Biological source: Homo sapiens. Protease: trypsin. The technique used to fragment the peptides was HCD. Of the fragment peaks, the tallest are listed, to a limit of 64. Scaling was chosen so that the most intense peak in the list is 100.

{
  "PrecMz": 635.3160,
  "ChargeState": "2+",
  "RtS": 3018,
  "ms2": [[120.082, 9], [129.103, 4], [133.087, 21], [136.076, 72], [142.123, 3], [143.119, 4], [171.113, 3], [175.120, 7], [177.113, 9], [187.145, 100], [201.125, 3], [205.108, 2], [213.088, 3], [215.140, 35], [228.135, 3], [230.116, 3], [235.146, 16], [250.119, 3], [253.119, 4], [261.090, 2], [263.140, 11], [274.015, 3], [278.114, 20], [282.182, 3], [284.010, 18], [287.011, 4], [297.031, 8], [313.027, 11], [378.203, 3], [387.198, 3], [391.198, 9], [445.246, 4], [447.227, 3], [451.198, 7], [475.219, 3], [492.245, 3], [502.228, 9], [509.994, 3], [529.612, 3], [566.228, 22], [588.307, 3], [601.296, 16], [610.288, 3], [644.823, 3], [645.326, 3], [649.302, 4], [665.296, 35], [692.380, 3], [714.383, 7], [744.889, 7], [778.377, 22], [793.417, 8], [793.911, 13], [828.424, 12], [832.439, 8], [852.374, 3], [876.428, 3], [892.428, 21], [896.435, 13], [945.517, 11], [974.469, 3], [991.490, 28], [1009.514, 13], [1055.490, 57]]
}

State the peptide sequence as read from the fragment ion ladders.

The precursor ion (m/z 635.3160, charge 2+) has a neutral mass of 1268.617 Da.

y-ion ladder, read starting at the C-terminus, from H2O plus a proton (19.018):
y1 175.120: +156.102 = R
y3 451.198: +276.078 = a gap that may be E + M(+15.99) (this step gives no order)
y4 566.228: +115.030 = D
y5 665.296: +99.068 = V
y6 778.377: +113.081 = L/I
y7 892.428: +114.051 = N
y8 1055.490: +163.062 = Y
What is left from the last y ion to MH+: 214.13 = a gap that may be L/I + T (this step gives no order)

For the b series, read from the N-terminus and start from a proton (1.007):
b2 215.140: +214.133 = a gap that may be L/I + T (this step gives no order)
b3 378.203: +163.063 = Y
b4 492.245: +114.042 = N

What the steps support is [gap 214.133]YNLVD[gap 276.078]R; they leave the rest open. L stands for leucine or isoleucine, which have the same mass.

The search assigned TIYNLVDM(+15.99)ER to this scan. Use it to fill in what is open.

TI accounts for the 214.133 gap (calc. 214.132).
M(+15.99)E accounts for the 276.078 gap (calc. 276.078).
Total: 1268.607 Da calculated, 1268.617 Da from the precursor.

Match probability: 99%
Fragment assignments: [(175.120, "y1 +R"), (451.198, "y3 +M(+15.99)E"), (566.228, "y4 +D"), (665.296, "y5 +V"), (778.377, "y6 +L"), (892.428, "y7 +N"), (1055.490, "y8 +Y"), (215.140, "b2 +TI"), (378.203, "b3 +Y"), (492.245, "b4 +N"), (387.198, "y3-CH4SO"), (502.228, "y4-CH4SO"), (601.296, "y5-CH4SO"), (714.383, "y6-CH4SO"), (828.424, "y7-CH4SO"), (991.490, "y8-CH4SO"), (475.219, "b4-NH3"), (588.307, "b5-NH3"), (187.145, "a2"), (228.135, "int(NL)"), (250.119, "int(YN-CO)"), (278.114, "int(YN)"), (391.198, "int(IYN)"), (136.076, "Imm-Y")]